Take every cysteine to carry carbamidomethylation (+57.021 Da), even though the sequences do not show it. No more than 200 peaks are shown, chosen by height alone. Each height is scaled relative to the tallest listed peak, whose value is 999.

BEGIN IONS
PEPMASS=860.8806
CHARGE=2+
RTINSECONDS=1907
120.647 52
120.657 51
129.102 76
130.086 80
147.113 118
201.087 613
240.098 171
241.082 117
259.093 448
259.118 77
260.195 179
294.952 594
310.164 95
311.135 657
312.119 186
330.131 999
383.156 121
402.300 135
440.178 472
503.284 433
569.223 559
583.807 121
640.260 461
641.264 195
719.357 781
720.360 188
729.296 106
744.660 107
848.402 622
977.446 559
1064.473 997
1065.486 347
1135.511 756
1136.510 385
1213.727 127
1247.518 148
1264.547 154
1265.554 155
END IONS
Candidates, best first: {"QQAEEASQ(deam)ESENELK": "near certain"}
Formula: C68H109N19O33; Mass error: +1.8 ppm; From protein: Oxidized low-density lipoprotein receptor 1 (OLR1, P78380); Protein's organism: Homo sapiens; Precursor neutral mass: 1719.747 Da; Order not fixed by the main ion series: Q1-E4, S10-E11, N12-E13
Fragment assignments: {"147.113": "y1", "260.195": "y2", "503.284": "y4", "719.357": "y6", "848.402": "y7", "977.446": "y8", "1064.473": "y9", "1135.511": "y10", "1264.547": "y11", "129.102": "y1-H2O", "130.086": "y1-NH3", "1247.518": "y11-NH3", "240.098": "b2-NH3", "311.135": "b3-NH3", "440.178": "b4-NH3", "569.223": "b5-NH3", "640.260": "b6-NH3", "201.087": "internal AE", "241.082": "internal EE-H2O", "259.093": "internal EE", "312.119": "internal AEE-H2O", "330.131": "internal AEE", "641.264": "b6-NH3 M+1", "720.360": "y6 M+1", "1136.510": "y10 M+1", "1265.554": "y11 M+1"}

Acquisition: Source species: Homo sapiens. Proteins were subjected to digestion with trypsin. Fragmentation: HCD.